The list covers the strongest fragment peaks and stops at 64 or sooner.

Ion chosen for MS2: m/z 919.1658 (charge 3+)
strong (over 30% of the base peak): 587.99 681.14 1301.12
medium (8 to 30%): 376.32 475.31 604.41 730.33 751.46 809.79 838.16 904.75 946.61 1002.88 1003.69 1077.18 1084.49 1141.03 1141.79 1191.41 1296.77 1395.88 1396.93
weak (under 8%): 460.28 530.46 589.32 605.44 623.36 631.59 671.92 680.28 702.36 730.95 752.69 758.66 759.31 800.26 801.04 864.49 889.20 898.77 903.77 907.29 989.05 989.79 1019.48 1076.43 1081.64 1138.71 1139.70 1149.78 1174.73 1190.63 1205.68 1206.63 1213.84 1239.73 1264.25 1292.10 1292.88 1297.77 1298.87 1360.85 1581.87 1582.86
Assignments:
y1: 376.32
y2: 475.31
y3: 604.41
y4: 751.46
y5: 864.49
y7: 1081.64
y8: 1138.71
y9: 1239.73
y10: 1296.77
y11: 1395.88
y13: 1581.87
y16++: 1084.49
b2: 460.28
b3: 589.32
b4: 702.36
b5++: 530.46
b6: 1174.73
b6++: 587.99
b7++: 623.36
b8: 1360.85
b8++: 681.14
b9++: 730.33
b12++: 838.16
b14++: 946.61
b15++: 1002.88
b17++: 1141.03
b18++: 1190.63
y17-H2O++: 1139.70
y3 iso1: 605.44
y10 iso1: 1297.77
y11 iso1: 1396.93
y13 iso1: 1582.86
Best candidate: [TMT6plex]-TEELK[TMT6plex]DADVGTGC[Carbamidomethyl]GLFEVK[TMT6plex] [very strong]
Elemental formula: C112[13C]12H202N25[15N]3O39S; Precursor error: +1.4 ppm; Intensity explained: 63%; Cleavages seen: 16 of 18; Species: Paratrimastix pyriformis; Order taken from the database: T1-E2, C13-G14

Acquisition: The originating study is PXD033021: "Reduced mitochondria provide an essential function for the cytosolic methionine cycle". Species: Paratrimastix pyriformis. Recorded for this sample: material: cells; tmt channels: differential centrifugation subcellular fractions (LOPIT). Proteolysis was carried out with trypsin. Run on Orbitrap Fusion, fragmented with CID. MS2 resolution: low (0.5 m/z tolerance).